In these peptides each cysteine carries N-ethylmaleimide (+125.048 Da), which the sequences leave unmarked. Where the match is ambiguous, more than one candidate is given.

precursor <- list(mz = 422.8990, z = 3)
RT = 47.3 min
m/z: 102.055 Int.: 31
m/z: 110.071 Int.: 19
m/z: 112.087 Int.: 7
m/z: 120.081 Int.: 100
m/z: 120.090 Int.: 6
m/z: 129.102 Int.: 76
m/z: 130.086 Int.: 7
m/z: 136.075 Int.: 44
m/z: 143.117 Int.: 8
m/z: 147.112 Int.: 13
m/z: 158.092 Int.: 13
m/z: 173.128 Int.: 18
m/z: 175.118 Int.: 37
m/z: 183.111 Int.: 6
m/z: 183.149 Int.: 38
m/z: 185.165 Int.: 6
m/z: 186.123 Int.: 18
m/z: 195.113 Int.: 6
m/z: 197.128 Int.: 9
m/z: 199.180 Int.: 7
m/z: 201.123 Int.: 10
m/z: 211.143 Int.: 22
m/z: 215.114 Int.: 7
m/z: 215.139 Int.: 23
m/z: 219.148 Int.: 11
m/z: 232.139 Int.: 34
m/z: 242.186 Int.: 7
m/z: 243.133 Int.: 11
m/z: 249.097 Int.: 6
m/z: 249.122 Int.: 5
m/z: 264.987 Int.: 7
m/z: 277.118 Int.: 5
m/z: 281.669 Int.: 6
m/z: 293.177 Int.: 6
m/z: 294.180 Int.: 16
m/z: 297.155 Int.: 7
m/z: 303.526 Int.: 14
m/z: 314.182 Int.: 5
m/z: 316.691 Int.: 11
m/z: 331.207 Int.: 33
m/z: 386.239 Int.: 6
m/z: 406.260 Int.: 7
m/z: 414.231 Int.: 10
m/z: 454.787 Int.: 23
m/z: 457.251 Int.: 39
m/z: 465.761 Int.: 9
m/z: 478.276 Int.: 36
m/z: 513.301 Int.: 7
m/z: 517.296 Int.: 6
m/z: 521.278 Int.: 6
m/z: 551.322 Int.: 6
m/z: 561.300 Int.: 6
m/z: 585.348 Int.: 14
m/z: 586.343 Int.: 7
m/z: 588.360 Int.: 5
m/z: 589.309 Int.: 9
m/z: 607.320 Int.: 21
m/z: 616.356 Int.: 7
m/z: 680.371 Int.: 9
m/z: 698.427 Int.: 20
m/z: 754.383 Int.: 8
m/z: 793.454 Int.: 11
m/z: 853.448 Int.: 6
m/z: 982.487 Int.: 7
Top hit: VGKEVFEFVGR
Confidence: high, 99%
Mods: none; Elemental formula: C59H91N15O16; Theoretical neutral mass: 1265.6768 Da; Precursor error: -1.3 ppm; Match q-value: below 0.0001; Species: Rattus norvegicus; Residues whose order the peaks leave open: V1-K3
Identified fragments:
| m/z | ion |
|---|---|
| 175.118 | y1 +R |
| 232.139 | y2 +G |
| 331.207 | y3 +V |
| 478.276 | y4 +F |
| 607.320 | y5 +E |
| 754.383 | y6 +F |
| 853.448 | y7 +V |
| 982.487 | y8 +E |
| 414.231 | b4 |
| 513.301 | b5 +V |
| 158.092 | y1-NH3 |
| 215.114 | y2-NH3 |
| 314.182 | y3-NH3 |
| 589.309 | y5-H2O |
| 129.102 | a2 |
| 386.239 | a4 |
| 186.123 | GK internal |
| 249.122 | FE-CO internal |
| 277.118 | FE internal |
| 102.055 | imm. E |
| 112.087 | imm. R-NH3 |
| 120.081 | imm. F |

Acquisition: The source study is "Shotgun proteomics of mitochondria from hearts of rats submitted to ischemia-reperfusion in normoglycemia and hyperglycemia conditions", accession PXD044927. The material is from Rattus norvegicus. The sample: material: cardiac mitochondria; treatment: ex vivo ischemia-reperfusion; medium: hyperglycemic Krebs-Henseleit buffer. The digest was prepared with trypsin. Tandem mass spectra were obtained on Q Exactive HF.